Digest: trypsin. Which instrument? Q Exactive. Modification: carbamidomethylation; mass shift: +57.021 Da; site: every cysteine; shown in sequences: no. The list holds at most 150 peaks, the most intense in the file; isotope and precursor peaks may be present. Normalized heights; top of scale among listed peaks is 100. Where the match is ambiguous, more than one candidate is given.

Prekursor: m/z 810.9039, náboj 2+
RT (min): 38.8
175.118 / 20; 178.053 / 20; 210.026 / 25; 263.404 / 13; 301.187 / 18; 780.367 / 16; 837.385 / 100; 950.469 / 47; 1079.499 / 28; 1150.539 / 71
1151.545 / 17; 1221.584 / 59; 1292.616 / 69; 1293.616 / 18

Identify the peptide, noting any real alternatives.
GTGIAAAELGYQAGADR (99%)

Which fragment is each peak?
175.118: y1, 780.367: y7, 837.385: y8, 950.469: y9, 1079.499: y10, 1150.539: y11, 1221.584: y12, 1292.616: y13, 1151.545: y11 iso1, 1293.616: y13 iso1

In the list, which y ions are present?
y1, y7, y8, y9, y10, y11, y12 and y13.

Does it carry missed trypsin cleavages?
Zero.

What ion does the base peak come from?
m/z 837.385 is assigned as y8, that is, the last 8 residues (GYQAGADR), charge 1+.

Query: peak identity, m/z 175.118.
The ion observed at m/z 175.118 is y1. It represents the last residue (R), charge 1+.